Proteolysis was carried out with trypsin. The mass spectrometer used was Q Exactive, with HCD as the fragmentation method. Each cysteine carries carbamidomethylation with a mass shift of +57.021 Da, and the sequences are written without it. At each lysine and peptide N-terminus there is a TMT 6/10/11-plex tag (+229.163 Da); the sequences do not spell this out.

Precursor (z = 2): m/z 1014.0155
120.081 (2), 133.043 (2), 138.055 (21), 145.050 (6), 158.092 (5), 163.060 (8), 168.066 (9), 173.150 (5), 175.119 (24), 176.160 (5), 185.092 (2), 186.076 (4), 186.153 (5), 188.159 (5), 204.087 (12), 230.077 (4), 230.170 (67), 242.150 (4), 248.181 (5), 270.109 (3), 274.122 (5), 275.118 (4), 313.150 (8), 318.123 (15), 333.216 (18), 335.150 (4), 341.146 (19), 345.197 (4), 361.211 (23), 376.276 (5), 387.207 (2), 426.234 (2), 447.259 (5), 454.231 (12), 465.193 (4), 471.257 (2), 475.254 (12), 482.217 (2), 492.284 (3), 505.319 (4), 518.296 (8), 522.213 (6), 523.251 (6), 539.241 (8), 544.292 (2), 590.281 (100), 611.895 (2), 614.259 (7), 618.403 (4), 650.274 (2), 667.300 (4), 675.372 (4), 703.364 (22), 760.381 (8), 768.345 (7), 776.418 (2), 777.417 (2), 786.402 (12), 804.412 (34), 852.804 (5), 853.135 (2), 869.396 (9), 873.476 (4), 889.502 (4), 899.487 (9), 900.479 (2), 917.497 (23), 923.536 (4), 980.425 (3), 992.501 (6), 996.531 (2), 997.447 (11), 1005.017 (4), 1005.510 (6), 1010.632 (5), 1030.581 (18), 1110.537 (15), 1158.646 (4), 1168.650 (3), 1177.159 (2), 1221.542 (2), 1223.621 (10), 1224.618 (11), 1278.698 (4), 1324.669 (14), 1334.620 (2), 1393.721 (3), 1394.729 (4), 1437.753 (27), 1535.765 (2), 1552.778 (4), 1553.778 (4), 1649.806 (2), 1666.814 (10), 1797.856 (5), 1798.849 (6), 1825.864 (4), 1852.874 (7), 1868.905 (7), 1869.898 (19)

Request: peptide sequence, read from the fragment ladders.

The precursor ion (m/z 1014.0155, charge 2+) has a neutral mass of 2026.016 Da.

y series, C-terminal residue first, counted from water plus a proton (19.018):
y1 175.119: +156.101 = R
y2 335.150: +160.031 = C(+57.02)
y3 482.217: +147.067 = F
y4 539.241: +57.024 = G
y5 667.300: +128.059 = Q
y6 768.345: +101.045 = T
y7 869.396: +101.051 = T
y8 997.447: +128.051 = Q
y9 1110.537: +113.090 = L/I
y10 1223.621: +113.084 = L/I
y11 1324.669: +101.048 = T
y12 1437.753: +113.084 = L/I
y13 1552.778: +115.025 = D
y14 1666.814: +114.036 = N
Last y ion to whole peptide (MH+): 360.21 = M with the terminal +229.16

b ions in order from the N-terminus, measured from a proton (1.007):
b1 361.211: +360.204 = M with the terminal +229.16
b2 475.254: +114.043 = N
b3 590.281: +115.027 = D
b4 703.364: +113.083 = L/I
b5 804.412: +101.048 = T
b6 917.497: +113.085 = L/I
b7 1030.581: +113.084 = L/I
b8 1158.646: +128.065 = Q

The peptide matched here is MNDLTIIQTTQGFCR; its mass is calculated as 2026.018 Da. Telling L from I takes more than these masses.

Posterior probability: 0.99
Fragment assignments: 590.281 b3 | 230.170 tag ion | 804.412 b5 | 1437.753 y12 | 175.119 y1 | 361.211 b1 | 917.497 b6 | 703.364 b4 | 1030.581 b7 | 333.216 a1 | 1110.537 y9 | 318.123 y2-NH3 | 1324.669 y11 | 475.254 b2 | 786.402 b5-H2O | 997.447 y8 | 1224.618 y10 isotope | 1223.621 y10 | 1666.814 y14 | 899.487 b6-H2O | 869.396 y7 | 539.241 y4 | 768.345 y6 | 1005.510 parent-NH3²⁺ | 522.213 y4-NH3 | 158.092 y1-NH3 | 447.259 a2 | 1553.778 y13 isotope | 1158.646 b8 | 465.193 y3-NH3 | 667.300 y5 | 889.502 a6 | 1552.778 y13 | 335.150 y2 | 230.077 internal ND | 1005.017 parent-H2O²⁺ | 675.372 a4 | 242.150 internal IQ | 980.425 y8-NH3 | 133.043 immonium C(cam) | 120.081 immonium F | 1649.806 y14-NH3 | 482.217 y3 | 777.417 a5 isotope | 776.418 a5 | 650.274 y5-NH3 | 1535.765 y13-NH3